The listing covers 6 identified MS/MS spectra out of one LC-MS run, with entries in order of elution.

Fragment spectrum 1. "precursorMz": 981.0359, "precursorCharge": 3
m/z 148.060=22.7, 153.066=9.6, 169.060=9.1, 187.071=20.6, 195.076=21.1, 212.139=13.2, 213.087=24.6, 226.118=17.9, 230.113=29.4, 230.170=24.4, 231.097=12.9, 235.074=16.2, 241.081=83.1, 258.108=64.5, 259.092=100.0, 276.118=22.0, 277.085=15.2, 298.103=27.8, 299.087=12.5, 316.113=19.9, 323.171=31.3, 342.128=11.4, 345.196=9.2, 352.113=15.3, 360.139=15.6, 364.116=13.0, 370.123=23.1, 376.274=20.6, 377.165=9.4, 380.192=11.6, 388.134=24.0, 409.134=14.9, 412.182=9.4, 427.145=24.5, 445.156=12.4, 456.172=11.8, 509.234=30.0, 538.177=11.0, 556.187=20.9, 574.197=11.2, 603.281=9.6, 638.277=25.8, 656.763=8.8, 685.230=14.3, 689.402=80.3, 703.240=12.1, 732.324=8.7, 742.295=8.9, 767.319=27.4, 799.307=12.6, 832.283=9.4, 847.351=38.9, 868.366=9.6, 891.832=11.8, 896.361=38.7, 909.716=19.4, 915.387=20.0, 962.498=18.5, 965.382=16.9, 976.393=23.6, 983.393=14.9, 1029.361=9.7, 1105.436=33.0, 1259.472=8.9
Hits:
#1 (+229.16)-DEEEDEEHS(+79.97)GN(+0.98)DS(+79.97)DGSEPSEK(+229.16) at M+1	85%
#2 (+229.16)-DEEEDEEHS(+79.97)GNDS(+79.97)DGSEPSEK(+229.16) at M+2	5%
Either deamidation, or the instrument picked a heavier isotope.
Cleavages seen: 9 of 20 | Measured neutral mass: 2940.086 Da (M+1 peak)
Interpreted peaks (top candidate):
376.27	y1
689.40	y4
962.50	y7
345.20	b1
603.28	b3
732.32	b4
847.35	b5
976.39	b6
1105.44	b7
230.17	whole tag

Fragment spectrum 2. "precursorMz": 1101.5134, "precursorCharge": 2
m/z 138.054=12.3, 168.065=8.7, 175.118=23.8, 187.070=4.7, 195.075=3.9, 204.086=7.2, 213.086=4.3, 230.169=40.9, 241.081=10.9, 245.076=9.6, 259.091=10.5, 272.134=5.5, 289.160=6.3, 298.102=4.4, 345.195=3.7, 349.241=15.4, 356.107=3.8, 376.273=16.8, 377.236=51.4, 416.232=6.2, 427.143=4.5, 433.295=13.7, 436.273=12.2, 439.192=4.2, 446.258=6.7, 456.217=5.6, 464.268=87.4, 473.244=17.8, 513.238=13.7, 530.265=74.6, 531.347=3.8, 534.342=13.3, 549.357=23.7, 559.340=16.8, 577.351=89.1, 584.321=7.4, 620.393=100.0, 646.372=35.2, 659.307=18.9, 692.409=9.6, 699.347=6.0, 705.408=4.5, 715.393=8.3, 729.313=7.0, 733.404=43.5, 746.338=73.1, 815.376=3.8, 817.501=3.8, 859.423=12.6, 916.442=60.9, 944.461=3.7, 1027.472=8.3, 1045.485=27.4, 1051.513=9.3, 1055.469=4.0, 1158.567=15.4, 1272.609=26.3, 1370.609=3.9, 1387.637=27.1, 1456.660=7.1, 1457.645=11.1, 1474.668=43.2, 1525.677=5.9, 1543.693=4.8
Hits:
#1 (+229.16)-FSLC(+47.98)SDNLEGISEGPSNR	90%
Cleavages seen: 16 of 17 | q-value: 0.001 | Measured neutral mass: 2201.012 Da
Interpreted peaks:
175.12	y1
289.16	y2
473.24	y4
530.27	y5
659.31	y6
746.34	y7
859.42	y8
916.44	y9
1045.49	y10
1158.57	y11
1272.61	y12
1387.64	y13
1474.67	y14
377.24	b1
464.27	b2
577.35	b3
815.38	b5
1543.69	b12
272.13	y2-NH3
456.22	y4-NH3
513.24	y5-NH3
729.31	y7-NH3
1027.47	y10-H2O
1370.61	y13-NH3
1457.65	y14-NH3
446.26	b2-H2O
559.34	b3-H2O
349.24	a1
436.27	a2
549.36	a3
187.07	EG internal
230.17	whole tag

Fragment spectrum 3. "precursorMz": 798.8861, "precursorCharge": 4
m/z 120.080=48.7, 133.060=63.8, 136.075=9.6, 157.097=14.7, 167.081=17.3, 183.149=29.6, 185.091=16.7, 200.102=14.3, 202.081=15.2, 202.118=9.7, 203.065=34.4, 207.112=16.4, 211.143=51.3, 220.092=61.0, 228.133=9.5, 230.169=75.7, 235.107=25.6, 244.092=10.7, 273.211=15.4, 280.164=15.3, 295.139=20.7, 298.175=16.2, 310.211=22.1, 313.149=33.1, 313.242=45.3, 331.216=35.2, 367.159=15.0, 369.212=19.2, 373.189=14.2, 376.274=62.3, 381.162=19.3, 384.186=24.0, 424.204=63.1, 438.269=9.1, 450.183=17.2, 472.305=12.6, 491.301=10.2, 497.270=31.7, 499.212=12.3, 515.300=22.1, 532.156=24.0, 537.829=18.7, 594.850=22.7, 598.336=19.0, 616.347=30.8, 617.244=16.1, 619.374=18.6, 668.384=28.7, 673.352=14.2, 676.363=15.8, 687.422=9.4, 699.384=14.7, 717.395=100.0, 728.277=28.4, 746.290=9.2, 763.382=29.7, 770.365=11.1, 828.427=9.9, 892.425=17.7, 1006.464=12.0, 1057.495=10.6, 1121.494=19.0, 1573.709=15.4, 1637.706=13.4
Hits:
#1 (+229.16)-TPSTM(+15.99)ENDSSNLDPSQAPSLAQPLVFSN	90%
Cleavages seen: 12 of 27 | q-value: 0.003 | Measured neutral mass: 3191.515 Da
Interpreted peaks:
133.06	y1
220.09	y2
367.16	y3
676.36	y6
331.22	b1
515.30	b3
616.35	b4
763.38	b5
892.43	b6
1006.46	b7
1121.49	b8
1637.71	b13
202.08	y2-H2O
203.07	y2-NH3
598.34	b4-H2O
699.38	b5-CH4SO
828.43	b6-CH4SO
1057.50	b8-CH4SO
1573.71	b13-CH4SO
280.16	PSL-H2O internal
295.14	PSQ-H2O internal
298.18	PSL internal
310.21	PLV internal
313.15	PSQ internal
369.21	APSL internal
384.19	PSQA internal
438.27	QPLV internal
497.27	PSLAQ internal
120.08	Imm-F
230.17	whole tag

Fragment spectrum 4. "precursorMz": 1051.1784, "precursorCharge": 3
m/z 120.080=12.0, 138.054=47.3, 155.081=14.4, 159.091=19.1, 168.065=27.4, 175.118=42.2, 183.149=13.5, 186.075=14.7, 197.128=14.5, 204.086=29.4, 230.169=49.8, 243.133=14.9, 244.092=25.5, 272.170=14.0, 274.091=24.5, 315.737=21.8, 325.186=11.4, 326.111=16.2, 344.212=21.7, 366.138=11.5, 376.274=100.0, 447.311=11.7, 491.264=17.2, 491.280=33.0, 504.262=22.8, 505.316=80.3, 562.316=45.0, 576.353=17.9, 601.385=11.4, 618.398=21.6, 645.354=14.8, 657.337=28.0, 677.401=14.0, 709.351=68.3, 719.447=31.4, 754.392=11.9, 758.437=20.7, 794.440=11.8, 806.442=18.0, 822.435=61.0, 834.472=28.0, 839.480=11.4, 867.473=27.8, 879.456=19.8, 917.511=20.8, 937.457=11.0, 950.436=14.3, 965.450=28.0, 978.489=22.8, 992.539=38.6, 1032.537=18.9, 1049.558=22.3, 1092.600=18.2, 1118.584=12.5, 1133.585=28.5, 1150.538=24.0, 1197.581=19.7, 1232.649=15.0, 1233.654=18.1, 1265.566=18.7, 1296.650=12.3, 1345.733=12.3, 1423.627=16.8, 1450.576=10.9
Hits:
#1 (+229.16)-SSSPS(+79.97)PLPTLGPLWGTNGDGDETAEK(+229.16)	85%
Cleavages seen: 9 of 25 | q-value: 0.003 | Measured neutral mass: 3150.513 Da
Interpreted peaks:
376.27	y1
505.32	y2
576.35	y3
677.40	y4
806.44	y5
978.49	y7
1150.54	y9
491.26	b3
965.45	b7
657.34	b5-H3PO4
754.39	b6-H3PO4
867.47	b7-H3PO4
937.46	a7
159.09	Imm-W
230.17	whole tag

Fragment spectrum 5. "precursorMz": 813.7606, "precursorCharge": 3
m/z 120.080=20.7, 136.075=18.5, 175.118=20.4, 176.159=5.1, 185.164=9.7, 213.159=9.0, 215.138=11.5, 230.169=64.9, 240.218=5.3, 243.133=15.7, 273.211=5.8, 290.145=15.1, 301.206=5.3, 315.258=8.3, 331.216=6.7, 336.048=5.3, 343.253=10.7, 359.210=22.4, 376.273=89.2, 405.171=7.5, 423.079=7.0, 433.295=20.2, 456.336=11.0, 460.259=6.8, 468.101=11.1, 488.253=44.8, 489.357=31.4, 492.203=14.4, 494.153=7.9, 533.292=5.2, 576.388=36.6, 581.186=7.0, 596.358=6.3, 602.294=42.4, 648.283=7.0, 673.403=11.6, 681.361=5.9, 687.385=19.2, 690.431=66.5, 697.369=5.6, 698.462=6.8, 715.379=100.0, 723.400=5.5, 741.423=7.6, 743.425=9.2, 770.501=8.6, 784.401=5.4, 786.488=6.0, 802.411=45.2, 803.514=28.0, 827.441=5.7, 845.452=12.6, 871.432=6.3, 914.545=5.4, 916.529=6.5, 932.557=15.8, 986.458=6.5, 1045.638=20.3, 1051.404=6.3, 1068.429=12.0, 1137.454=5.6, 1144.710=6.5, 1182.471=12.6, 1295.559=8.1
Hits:
#1 (+229.16)-EENISC(+47.98)DNLVLEINSLK(+229.16)	90%
Cleavages seen: 15 of 16 | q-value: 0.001 | Measured neutral mass: 2438.260 Da
Interpreted peaks:
376.27	y1
489.36	y2
576.39	y3
690.43	y4
803.51	y5
932.56	y6
1045.64	y7
1144.71	y8
359.21	b1
488.25	b2
602.29	b3
715.38	b4
802.41	b5
1068.43	b7
1182.47	b8
1295.56	b9
673.40	y4-NH3
786.49	y5-NH3
914.55	y6-H2O
697.37	b4-H2O
784.40	b5-H2O
1051.40	b7-NH3
331.22	a1
460.26	a2
687.39	a4
185.16	LV-CO internal
213.16	LV internal
215.14	LE-CO internal
243.13	LE internal
468.10	SC(+47.98)DN internal
494.15	C(+47.98)DNL internal
230.17	whole tag

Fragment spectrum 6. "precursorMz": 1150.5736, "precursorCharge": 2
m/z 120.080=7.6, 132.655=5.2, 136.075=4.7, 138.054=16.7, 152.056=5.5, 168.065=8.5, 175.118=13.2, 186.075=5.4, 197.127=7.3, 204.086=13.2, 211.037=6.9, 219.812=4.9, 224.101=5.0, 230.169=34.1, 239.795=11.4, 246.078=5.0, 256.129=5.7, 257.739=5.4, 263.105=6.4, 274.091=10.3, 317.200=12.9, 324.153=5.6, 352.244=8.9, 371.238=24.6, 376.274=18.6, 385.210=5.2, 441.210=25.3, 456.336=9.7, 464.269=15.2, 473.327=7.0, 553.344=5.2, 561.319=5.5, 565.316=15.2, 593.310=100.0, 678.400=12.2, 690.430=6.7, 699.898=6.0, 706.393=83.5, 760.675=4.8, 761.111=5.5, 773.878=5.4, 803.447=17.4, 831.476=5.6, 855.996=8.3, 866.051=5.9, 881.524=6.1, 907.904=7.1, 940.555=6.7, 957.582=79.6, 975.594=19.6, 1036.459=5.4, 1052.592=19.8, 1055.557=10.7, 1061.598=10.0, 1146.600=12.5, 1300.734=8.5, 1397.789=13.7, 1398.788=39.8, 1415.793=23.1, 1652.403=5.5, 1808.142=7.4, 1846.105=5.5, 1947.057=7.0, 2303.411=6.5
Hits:
#1 (+229.16)-SFELPPYT(+79.97)PPPILS(+79.97)PVR at M+1	90%
Cleavages seen: 8 of 16 | Measured neutral mass: 2299.133 Da (M+1 peak)
Interpreted peaks:
175.12	y1
371.24	y3
1055.56	y9
317.20	b1
464.27	b2
593.31	b3
706.39	b4
803.45	b5
553.34	y5-H3PO4
957.58	y9-H3PO4
1146.60	b8-H3PO4
565.32	a3
678.40	a4
197.13	PV internal
120.08	Imm-F
136.08	Imm-Y
230.17	whole tag

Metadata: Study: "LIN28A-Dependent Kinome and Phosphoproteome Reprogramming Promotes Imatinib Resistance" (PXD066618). Sample source (organism): Homo sapiens. The sample: material: cells; medium: IMDM with GlutaMAX and 10% fetal bovine serum; extract: pSer/pThr phosphopeptides (Ti4+-IMAC). Proteins were proteolysed with trypsin. Spectra were recorded on Q Exactive Plus using HCD fragmentation.